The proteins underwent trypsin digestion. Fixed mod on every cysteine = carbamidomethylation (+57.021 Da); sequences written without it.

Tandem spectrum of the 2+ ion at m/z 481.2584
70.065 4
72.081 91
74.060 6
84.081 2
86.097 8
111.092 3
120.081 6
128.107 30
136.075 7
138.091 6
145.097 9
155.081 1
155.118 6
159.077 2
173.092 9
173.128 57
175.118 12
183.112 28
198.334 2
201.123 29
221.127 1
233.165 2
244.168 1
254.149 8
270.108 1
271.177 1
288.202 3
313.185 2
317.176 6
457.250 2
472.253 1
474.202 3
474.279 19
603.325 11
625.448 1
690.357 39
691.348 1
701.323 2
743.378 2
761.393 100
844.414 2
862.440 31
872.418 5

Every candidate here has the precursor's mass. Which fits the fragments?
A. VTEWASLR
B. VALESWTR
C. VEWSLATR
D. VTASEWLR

Answer: D
Matched b and y ions stand at 5 for A, 2 for B, 2 for C and 8 for D.

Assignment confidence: secure
Identified fragments:
m/z 761.393: y_6
m/z 72.081: imm(V)
m/z 173.128: a_2
m/z 690.357: y_5
m/z 862.440: y_7
m/z 201.123: b_2
m/z 183.112: b_2-H2O
m/z 474.279: y_3
m/z 175.118: y_1
m/z 603.325: y_4
m/z 145.097: TA-CO internal
m/z 173.092: TA internal
m/z 254.149: b_3-H2O
m/z 86.097: imm(L/I)
m/z 74.060: imm(T)
m/z 288.202: y_2
m/z 743.378: y_6-H2O
m/z 159.077: AS internal
m/z 457.250: y_3-NH3
m/z 271.177: y_2-NH3
m/z 155.081: TA-H2O internal
m/z 244.168: a_3
m/z 472.253: parent-H2O^2+